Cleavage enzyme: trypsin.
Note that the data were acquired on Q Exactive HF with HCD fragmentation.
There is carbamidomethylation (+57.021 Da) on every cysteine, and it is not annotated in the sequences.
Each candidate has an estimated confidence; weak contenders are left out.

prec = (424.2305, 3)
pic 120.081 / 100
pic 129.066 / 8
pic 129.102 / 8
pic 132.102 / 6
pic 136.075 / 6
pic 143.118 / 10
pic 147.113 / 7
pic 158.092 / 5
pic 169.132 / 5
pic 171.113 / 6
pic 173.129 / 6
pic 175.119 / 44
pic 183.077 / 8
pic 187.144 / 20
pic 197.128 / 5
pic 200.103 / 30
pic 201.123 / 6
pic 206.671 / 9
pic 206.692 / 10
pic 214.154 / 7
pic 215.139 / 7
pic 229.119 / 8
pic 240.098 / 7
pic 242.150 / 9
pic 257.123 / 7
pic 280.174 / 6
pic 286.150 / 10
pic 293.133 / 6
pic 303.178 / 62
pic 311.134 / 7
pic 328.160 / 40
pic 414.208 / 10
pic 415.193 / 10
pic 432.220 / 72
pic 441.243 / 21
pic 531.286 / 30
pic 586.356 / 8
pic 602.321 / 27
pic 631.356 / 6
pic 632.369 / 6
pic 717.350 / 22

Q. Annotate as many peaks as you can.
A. 175.12 y(1), 303.18 y(2), 432.22 y(3), 531.29 y(4), 602.32 y(5), 717.35 y(6), 200.10 b(2), 328.16 b(3), 441.24 b(4), 158.09 y(1)-NH3, 286.15 y(2)-NH3, 414.21 y(3)-H2O, 415.19 y(3)-NH3, 183.08 b(2)-NH3, 311.13 b(3)-NH3, 143.12 internal AV-CO, 171.11 internal AV, 201.12 internal LD-CO, 214.15 internal QL-CO, 229.12 internal LD, 242.15 internal QL, 257.12 internal QQ

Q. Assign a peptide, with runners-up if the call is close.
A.
1) AQQLLDAVEQR (99%)

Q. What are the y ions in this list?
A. y1, y2, y3, y4, y5 and y6.

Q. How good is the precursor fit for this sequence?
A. The theoretical m/z is 424.2298, which gives an error of +1.5 ppm.

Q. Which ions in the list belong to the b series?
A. b2, b3 and b4.